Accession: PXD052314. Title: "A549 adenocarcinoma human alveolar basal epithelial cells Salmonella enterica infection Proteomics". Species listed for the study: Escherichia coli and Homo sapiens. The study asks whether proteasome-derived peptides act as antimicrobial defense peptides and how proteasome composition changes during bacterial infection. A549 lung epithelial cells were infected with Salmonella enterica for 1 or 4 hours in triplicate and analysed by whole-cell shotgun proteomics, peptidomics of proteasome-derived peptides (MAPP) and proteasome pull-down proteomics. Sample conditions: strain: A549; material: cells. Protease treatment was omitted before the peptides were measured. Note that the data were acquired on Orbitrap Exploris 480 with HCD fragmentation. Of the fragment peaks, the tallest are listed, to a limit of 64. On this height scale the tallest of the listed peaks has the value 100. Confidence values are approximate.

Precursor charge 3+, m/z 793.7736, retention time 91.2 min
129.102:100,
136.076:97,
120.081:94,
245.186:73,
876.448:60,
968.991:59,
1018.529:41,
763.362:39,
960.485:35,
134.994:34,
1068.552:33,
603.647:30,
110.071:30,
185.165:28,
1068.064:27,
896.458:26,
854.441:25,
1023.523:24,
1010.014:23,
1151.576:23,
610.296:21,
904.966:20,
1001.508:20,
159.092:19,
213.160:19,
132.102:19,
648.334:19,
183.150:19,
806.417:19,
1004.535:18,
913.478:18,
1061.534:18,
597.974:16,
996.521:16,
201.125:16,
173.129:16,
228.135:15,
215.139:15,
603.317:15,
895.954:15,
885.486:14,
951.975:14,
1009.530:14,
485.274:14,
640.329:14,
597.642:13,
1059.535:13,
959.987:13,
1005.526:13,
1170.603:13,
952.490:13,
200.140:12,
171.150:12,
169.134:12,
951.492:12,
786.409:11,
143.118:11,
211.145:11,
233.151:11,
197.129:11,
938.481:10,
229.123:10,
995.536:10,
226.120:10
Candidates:
1. KDQIYDIFQKLNSNTQVVLL (probable, 90%)
Formula: C108H175N27O33 | Calculated monoisotopic mass: 2378.2846 Da | Error: +6.1 ppm | Matched intensity: 55% | Backbone bonds with an ion: 12 of 19 | From protein: Eukaryotic initiation factor 4A-I (EIF4A1, P60842) | Protein positions: 193-212 | Species: Homo sapiens | Order not fixed by the main ion series: K1-I4, K10-N14
Peak labels: Imm-F = 120.08; y1 = 132.10; Imm-Y = 136.08; internal VL-CO = 185.17; internal LN-CO = 200.14; internal VL = 213.16; b2-H2O = 226.12; internal LN = 228.14; y2 = 245.19; b4 = 485.27; b5 = 648.33; b6 = 763.36; b14^2 = 854.44; b7 = 876.45; b15-H2O^2 = 895.95; b15-NH3^2 = 896.46; b15^2 = 904.97; b16-H2O^2 = 959.99; b16-NH3^2 = 960.49; b16^2 = 968.99; b17-H2O^2 = 1009.53; b17-NH3^2 = 1010.01; b17^2 = 1018.53; b8 = 1023.52; b18^2 = 1068.06; b9 = 1151.58